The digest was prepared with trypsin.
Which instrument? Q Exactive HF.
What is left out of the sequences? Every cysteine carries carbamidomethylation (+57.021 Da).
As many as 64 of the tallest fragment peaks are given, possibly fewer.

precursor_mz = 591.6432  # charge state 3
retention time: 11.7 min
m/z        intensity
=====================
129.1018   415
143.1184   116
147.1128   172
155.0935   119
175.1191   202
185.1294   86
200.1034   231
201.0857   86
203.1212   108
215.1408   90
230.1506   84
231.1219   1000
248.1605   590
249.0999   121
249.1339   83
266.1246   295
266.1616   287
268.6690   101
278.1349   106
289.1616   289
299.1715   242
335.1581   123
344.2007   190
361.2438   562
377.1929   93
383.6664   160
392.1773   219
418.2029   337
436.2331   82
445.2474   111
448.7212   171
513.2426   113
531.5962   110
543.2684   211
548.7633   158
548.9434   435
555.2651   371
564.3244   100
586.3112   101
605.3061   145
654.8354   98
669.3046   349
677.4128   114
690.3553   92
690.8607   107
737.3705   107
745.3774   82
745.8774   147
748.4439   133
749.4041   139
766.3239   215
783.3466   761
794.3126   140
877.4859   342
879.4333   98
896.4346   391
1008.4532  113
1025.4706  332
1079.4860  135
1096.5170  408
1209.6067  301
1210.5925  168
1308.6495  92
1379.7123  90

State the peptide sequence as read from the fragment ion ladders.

From precursor m/z 591.6432 and charge 3+, the neutral mass comes to 1771.908 Da.

y series (read from the C-terminus; start 19.018, water plus a proton):
y1 175.1191: +156.1013 = R
y2 289.1616: +114.0425 = N
y3 418.2029: +129.0413 = E
y4 555.2651: +137.0622 = H
y5 669.3046: +114.0395 = N
y6 783.3466: +114.0420 = N
y7 896.4346: +113.0880 = L/I
y8 1025.4706: +129.0360 = E
y9 1096.5170: +71.0464 = A
y10 1209.6067: +113.0897 = L/I
y12 1379.7123: +170.1056 = possibly A + V, or G + L/I
The whole peptide (MH+) lies 393.20 above the last y ion, matching an unassigned stretch

b ladder, starting at 1.007 for a proton, read from the N-terminus:
b2 266.1616: +265.1543 = possibly H + K
b? 564.3244: +298.1628 = an unassigned stretch
b? 677.4128: +113.0884 = L/I
b? 748.4439: +71.0311 = A
b? 877.4859: +129.0420 = E

From b 266.1616, y 1379.7123 and the neutral mass: 128.05 = Q

From these steps alone: (265.1543 Da)Q(170.1056 Da)LAELNNHENR. L stands for leucine or isoleucine, which have the same mass.

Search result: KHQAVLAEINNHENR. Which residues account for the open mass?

The gap of 265.1543 is KH, calculated 265.154.
The gap of 170.1056 is AV, calculated 170.106.
Its calculated mass is 1771.908 Da, and the precursor gives 1771.908.

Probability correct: 0.99
Fragment annotation:
ion	m/z
y6	783.3466
y14^3	548.9434
y9	1096.5170
y7	896.4346
y4	555.2651
y5	669.3046
b8	877.4859
y3	418.2029
y8	1025.4706
y10	1209.6067
internal HQ	266.1246
y2	289.1616
b2	266.1616
internal QAV	299.1715
internal QA	200.1034
y6^2	392.1773
y6-NH3	766.3239
y1	175.1191
y7^2	448.7212
y6-NH3^2	383.6664
y9^2	548.7633
y13-NH3^2	745.8774
y10^2	605.3061
y9-NH3	1079.4860
b7	748.4439
y5^2	335.1581
b6	677.4128
y8-NH3	1008.4532
y8^2	513.2426
y12^2 isotope	690.8607
y4^2	278.1349
b5	564.3244
y11^2	654.8354
b3-NH3	377.1929
y11	1308.6495
y12^2	690.3553
y12	1379.7123
internal AE	201.0857
internal LA	185.1294
b2-NH3	249.1339
y13-H2O^2	745.3774
internal HQAV	436.2331